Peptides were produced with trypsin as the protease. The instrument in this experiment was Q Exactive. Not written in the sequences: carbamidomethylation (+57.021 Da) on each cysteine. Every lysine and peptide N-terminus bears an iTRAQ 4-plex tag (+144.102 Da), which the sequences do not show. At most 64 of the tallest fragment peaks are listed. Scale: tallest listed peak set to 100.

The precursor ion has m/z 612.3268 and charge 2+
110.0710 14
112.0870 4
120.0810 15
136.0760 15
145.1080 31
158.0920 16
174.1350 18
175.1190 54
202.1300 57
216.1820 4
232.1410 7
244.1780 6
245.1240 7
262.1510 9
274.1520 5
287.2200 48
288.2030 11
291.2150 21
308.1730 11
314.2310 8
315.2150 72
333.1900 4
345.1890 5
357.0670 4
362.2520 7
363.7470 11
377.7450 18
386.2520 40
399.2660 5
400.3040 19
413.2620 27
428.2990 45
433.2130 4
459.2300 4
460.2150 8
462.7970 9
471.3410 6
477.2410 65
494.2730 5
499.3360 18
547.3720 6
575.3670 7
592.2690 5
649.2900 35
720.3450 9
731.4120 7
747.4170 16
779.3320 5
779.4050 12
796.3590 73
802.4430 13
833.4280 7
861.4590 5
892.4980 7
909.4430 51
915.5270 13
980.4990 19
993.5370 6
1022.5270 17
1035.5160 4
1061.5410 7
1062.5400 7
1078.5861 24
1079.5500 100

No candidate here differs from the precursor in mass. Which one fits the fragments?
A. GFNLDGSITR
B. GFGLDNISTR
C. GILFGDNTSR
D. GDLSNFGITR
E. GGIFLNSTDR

The answer is GILFGDNTSR, option C.

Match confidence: near certain
Labelled peaks: 796.3590 [y7]; 315.2150 [b2]; 477.2410 [y4]; 202.1300 [b1]; 175.1190 [y1]; 909.4430 [y8]; 287.2200 [a2]; 428.2990 [b3]; 649.2900 [y6]; 145.1080 [tag ion]; 400.3040 [a3]; 174.1350 [a1]; 1022.5270 [y9]; 747.4170 [b6]; 158.0920 [y1-NH3]; 120.0810 [F immonium]; 262.1510 [y2]; 460.2150 [y4-NH3]; 245.1240 [y2-NH3]; 575.3670 [b4]; 547.3720 [a4]; 592.2690 [y5]; 779.3320 [y7-NH3]; 861.4590 [b7]; 345.1890 [y3-H2O]; 459.2300 [y4-H2O]; 112.0870 [R-NH3 immonium]